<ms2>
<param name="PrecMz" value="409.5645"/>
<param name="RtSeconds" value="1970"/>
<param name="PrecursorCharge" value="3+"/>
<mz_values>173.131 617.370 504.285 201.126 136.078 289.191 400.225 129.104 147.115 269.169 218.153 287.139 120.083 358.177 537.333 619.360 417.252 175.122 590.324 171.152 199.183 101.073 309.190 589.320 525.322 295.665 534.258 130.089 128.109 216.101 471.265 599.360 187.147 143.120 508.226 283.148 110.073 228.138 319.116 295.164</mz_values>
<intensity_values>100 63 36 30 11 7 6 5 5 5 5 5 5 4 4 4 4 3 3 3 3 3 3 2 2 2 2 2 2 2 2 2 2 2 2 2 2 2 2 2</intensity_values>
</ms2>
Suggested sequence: YGLQIDPHKR (tentative, 60%)
Fragment assignments: 136.08 Y immonium | 269.17 y4++ | 537.33 y4 | 175.12 y1 | 110.07 H immonium

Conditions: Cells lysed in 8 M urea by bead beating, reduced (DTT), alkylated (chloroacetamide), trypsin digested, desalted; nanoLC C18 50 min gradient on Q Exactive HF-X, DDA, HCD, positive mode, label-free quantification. The sample: material: bacterial cells; medium: meat simulation medium; time: exponential growth phase. Digested with trypsin. Precursors were fragmented using HCD; instrument: Q Exactive HF-X.